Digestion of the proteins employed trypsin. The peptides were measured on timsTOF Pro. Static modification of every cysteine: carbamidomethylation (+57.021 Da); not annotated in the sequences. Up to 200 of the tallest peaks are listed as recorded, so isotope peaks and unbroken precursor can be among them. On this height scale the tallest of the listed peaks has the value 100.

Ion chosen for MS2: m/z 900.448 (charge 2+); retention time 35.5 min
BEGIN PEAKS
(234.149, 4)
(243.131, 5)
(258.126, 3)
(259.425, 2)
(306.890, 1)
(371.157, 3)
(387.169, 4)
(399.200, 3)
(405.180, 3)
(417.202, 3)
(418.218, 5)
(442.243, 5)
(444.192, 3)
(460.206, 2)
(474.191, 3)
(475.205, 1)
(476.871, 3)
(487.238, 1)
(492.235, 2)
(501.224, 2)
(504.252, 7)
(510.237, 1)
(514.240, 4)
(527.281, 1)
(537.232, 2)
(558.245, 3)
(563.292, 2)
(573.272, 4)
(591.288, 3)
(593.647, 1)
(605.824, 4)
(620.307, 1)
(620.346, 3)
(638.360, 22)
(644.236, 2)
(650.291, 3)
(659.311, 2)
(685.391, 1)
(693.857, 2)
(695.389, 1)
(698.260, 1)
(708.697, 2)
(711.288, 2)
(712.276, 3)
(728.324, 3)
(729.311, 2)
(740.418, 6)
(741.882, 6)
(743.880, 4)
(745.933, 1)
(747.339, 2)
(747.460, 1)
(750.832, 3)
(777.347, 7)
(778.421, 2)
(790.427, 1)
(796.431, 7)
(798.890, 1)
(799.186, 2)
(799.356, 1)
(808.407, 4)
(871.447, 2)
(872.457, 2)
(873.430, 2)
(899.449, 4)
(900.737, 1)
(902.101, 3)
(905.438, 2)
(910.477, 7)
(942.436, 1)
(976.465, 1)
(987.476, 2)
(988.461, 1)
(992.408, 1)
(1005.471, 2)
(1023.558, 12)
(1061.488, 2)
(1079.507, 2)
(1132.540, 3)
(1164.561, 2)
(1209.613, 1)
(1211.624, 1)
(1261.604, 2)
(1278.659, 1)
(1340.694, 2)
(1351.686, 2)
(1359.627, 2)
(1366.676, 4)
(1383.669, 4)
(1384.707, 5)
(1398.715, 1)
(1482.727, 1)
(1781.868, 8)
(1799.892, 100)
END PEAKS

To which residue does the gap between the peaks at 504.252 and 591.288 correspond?
Peak-to-peak difference 87.036; matches serine (S), residue mass 87.032.

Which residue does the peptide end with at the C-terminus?
Lysine [K].

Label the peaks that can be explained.
234.149 = y2 | 442.243 = y4 | 638.360 = y6 | 796.431 = y8 | 910.477 = y9 | 1023.558 = y10 | 1209.613 = y12 | 1383.669 = y14 | 1482.727 = y15 | 741.882 = y15(2+) | 504.252 = b5 | 591.288 = b6 | 777.347 = b8 | 1061.488 = b11 | 620.346 = y6-H2O | 778.421 = y8-H2O | 1278.659 = y13-H2O | 1366.676 = y14-NH3 | 798.890 = y16-NH3(2+) | 399.200 = b4-H2O | 573.272 = b6-H2O | 1799.892 = precursor | 405.180 = int(MVSS)

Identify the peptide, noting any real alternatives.
1) SVMVSSGEINGTPVHASK - 99%

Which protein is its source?
beta-glucosidase (SAMN05444388_101370, A0A1M5GE14), residues 267 to 284.

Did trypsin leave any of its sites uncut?
No site was missed.